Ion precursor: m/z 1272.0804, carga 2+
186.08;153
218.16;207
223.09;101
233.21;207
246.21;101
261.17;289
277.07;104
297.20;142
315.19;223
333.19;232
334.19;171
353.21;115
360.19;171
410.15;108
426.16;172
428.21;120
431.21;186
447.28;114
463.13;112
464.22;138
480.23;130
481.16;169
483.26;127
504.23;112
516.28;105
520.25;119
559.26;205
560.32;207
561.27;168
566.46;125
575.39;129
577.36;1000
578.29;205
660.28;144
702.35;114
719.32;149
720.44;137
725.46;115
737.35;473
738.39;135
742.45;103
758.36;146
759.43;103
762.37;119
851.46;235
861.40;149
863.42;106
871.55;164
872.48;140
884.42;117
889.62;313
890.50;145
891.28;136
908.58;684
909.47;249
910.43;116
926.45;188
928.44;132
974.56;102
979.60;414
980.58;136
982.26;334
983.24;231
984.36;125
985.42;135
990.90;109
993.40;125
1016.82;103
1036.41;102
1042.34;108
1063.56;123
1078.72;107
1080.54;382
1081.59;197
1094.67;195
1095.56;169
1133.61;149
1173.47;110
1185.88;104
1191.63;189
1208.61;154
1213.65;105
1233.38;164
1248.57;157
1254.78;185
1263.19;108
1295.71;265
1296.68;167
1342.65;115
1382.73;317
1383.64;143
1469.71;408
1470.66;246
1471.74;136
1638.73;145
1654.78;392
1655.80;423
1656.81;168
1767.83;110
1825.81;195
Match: LFEGQGSGLGQSSSQTAGNC[+57.0215]PFDAK (almost certain)
Mods: carbamidomethylation on C20 | Molecular formula: C106H163N31O40S | Calculated monoisotopic mass: 2542.1394 Da | Precursor error: +2.7 ppm | Backbone bonds with an ion: 19 of 24 | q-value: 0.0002 | Protein match: Uncharacterized protein (Tb03.25B21.30, Q57XK5) | Taxon: Trypanosoma brucei | Measured neutral mass: 2542.146 Da
Matched peaks: 218.16 (y2), 333.19 (y3), 480.23 (y4), 577.36 (y5), 737.35 (y6), 851.46 (y7), 908.58 (y8), 979.60 (y9), 1080.54 (y10), 1208.61 (y11), 1295.71 (y12), 1382.73 (y13), 1469.71 (y14), 1654.78 (y16), 1767.83 (y17), 261.17 (b2), 447.28 (b4), 575.39 (b5), 719.32 (b7), 889.62 (b9), 1248.57 (b13), 315.19 (y3-H2O), 559.26 (y5-H2O), 560.32 (y5-NH3), 1063.56 (y10-NH3), 1191.63 (y11-NH3), 702.35 (b7-NH3), 758.36 (b8-H2O), 871.55 (b9-H2O), 928.44 (b10-H2O), 233.21 (a2), 1263.19 (prec-H2O++), 578.29 (y5 isotope), 738.39 (y6 isotope), 890.50 (b9 isotope), 909.47 (y8 isotope), 980.58 (y9 isotope), 1081.59 (y10 isotope), 1296.68 (y12 isotope), 1383.64 (y13 isotope), 1470.66 (y14 isotope), 1655.80 (y16 isotope)

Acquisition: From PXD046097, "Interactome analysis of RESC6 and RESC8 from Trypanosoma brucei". This sample is of Trypanosoma brucei origin. The study asks how the organizer protein RESC14 shapes protein interactions within the RNA editing substrate binding complex in Trypanosoma brucei mitochondria. RESC6 and RESC8 were TurboID-tagged in a RESC14 RNAi background, biotinylated mitochondrial proteins were pulled down with streptavidin, and the parental 29-13 cells served as the negative control. Sample conditions: strain: procyclic form 29-13; material: mitochondrial extract; extract: streptavidin pulldown of biotinylated proteins; genotype: RESC8-TurboID, RESC14 RNAi. Digested with trypsin. Fragmentation was carried out by HCD, with Orbitrap Fusion Lumos as the instrument. Expect fragment mass errors of up to 0.5 m/z.